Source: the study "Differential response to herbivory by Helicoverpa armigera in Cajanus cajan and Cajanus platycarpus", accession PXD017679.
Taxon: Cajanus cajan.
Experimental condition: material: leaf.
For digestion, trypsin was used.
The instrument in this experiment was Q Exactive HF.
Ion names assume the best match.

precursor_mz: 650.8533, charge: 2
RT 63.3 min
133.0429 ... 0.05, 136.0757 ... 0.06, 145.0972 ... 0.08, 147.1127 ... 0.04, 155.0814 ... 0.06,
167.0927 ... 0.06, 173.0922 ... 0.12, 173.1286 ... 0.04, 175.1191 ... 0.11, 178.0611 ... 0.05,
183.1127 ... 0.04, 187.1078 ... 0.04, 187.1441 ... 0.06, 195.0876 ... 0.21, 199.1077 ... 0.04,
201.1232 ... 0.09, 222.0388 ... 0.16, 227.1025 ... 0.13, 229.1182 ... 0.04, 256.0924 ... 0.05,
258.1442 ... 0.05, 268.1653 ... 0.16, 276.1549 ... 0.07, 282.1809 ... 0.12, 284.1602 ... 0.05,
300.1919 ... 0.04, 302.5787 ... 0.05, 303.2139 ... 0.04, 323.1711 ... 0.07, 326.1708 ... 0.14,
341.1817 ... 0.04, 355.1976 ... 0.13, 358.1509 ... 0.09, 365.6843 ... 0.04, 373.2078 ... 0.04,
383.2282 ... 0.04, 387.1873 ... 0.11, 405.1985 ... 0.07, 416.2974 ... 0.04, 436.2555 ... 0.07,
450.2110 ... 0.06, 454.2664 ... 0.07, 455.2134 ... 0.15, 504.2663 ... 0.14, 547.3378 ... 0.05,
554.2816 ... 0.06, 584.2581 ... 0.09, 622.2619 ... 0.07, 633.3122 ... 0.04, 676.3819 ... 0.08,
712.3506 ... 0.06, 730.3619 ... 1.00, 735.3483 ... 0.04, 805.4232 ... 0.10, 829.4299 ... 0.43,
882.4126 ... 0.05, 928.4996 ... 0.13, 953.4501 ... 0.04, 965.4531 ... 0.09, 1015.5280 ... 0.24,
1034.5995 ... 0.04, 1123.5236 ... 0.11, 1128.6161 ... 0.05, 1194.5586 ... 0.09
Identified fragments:
145.10 → a_2
147.11 → y_1
155.08 → b_2-H2O
173.09 → b_2
173.13 → int LS-CO
183.11 → int LS-H2O
187.11 → int SV
199.11 → int PE-CO
201.12 → int LS
227.10 → int PE
229.12 → int EV
258.14 → y_2-H2O
268.17 → b_3-H2O
276.15 → y_2
282.18 → int LSV-H2O
300.19 → int LSV
326.17 → int VPE
355.20 → b_4-H2O
365.68 → y_6++
373.21 → b_4
383.23 → int SVVP
387.19 → y_3-H2O
405.20 → y_3
454.27 → b_5-H2O
455.21 → int PEVE
504.27 → y_4
584.26 → int PEVEE
633.31 → y_5
712.35 → y_6-H2O
730.36 → y_6
829.43 → y_7
928.50 → y_8
1015.53 → y_9
1128.62 → y_10
Likeliest peptide: ATLSVVPEVEEK (99%)
Theoretical neutral mass: 1299.6922 Da | Intensity explained: 66% | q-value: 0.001 | Species: Cajanus cajan | Measured neutral mass: 1299.692 Da